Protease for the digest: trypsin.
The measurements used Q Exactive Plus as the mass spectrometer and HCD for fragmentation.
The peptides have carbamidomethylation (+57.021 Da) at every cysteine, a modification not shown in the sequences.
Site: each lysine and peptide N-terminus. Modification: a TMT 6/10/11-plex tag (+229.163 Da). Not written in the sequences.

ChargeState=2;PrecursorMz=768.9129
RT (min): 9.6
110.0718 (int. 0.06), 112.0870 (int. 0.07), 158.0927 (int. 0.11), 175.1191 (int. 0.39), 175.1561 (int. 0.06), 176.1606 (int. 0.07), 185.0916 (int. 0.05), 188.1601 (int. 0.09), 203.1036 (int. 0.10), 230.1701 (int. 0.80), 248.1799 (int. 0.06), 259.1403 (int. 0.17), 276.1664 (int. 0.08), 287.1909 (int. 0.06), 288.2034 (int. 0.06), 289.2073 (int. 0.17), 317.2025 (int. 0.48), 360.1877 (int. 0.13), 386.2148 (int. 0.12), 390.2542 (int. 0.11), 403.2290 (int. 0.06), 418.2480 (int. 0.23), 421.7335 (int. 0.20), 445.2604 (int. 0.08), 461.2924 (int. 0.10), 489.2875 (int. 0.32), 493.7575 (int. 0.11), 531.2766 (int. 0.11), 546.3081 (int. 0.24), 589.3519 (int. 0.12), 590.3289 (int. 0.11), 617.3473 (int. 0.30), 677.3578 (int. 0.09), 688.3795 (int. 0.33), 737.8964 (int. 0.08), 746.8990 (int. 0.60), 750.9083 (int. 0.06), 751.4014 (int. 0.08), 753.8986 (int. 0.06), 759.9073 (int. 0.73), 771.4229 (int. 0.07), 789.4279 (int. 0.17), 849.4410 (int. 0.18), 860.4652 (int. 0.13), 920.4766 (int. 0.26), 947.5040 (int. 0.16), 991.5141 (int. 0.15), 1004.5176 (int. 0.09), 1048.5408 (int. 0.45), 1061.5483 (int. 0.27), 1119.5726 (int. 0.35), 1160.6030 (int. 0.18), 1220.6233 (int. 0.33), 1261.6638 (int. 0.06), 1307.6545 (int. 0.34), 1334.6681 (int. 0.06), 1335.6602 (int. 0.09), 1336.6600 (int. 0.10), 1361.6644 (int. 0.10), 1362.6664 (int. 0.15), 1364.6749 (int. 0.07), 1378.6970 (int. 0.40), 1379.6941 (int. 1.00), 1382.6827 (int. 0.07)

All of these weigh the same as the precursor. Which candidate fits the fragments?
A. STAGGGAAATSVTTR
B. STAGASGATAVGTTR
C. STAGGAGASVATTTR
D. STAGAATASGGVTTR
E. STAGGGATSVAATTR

Chosen: D (STAGAATASGGVTTR). Matched b and y ions: 13 for A, 15 for B, 12 for C, 23 for D and 12 for E.

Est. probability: 99%
Annotation:
imm. R-NH3 112.0870
y(1)-NH3 158.0927
y(1) 175.1191
int TT-H2O 185.0916
int TT 203.1036
tag ion 230.1701
y(2)-NH3 259.1403
y(2) 276.1664
a(1) 289.2073
b(1) 317.2025
y(3)-NH3 360.1877
a(2) 390.2542
b(2) 418.2480
a(3) 461.2924
b(3) 489.2875
b(4) 546.3081
a(5) 589.3519
y(6) 590.3289
b(5) 617.3473
y(7) 677.3578
b(6) 688.3795
prec-H2O^2+ 759.9073
b(7)-H2O 771.4229
b(7) 789.4279
y(9) 849.4410
b(8) 860.4652
y(10) 920.4766
b(9) 947.5040
y(11) 991.5141
b(10) 1004.5176
y(12) 1048.5408
b(11) 1061.5483
y(13) 1119.5726
b(12) 1160.6030
y(14) 1220.6233
b(13) 1261.6638